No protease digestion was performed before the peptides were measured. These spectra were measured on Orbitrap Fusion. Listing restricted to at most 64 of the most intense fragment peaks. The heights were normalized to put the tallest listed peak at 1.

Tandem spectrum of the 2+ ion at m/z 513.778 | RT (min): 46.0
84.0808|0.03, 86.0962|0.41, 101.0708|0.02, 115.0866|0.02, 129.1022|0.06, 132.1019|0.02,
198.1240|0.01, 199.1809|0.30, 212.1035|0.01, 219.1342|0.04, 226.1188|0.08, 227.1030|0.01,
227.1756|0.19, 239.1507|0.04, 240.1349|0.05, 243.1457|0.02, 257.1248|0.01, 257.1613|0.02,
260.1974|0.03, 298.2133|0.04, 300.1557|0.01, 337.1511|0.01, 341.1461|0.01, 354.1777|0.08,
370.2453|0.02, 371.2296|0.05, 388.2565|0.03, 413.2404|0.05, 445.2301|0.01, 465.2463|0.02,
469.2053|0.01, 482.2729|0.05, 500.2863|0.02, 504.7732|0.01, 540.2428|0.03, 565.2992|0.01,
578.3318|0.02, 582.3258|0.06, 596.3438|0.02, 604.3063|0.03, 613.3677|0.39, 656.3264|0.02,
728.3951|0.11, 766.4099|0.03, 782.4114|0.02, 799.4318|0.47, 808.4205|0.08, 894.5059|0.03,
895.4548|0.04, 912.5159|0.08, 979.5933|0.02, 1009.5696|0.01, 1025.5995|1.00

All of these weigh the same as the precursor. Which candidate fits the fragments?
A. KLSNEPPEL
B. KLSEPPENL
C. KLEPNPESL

KLEPNPESL, candidate C.

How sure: 99%
Peak annotations:
y1 +L	132.1019
y2 +S	219.1342
y4 +PE	445.2301
y6 +PN	656.3264
b3 +KLE	371.2296
b5 +PN	582.3258
b7 +PE	808.4205
b8 +S	895.4548
b5-NH3	565.2992
parent-H2O^2+	504.7732
imm(K-NH3)	84.0808
imm(L/I)	86.0962
Likely interfering peptide: LLADPQQKI (2+), giving b2 227.1756, y2 260.1974, b3 298.2133, y3 388.2565, b4 413.2404, y5 613.3677, y6 728.3951, b7 766.4099, y7 799.4318, b8 894.5059, y8 912.5159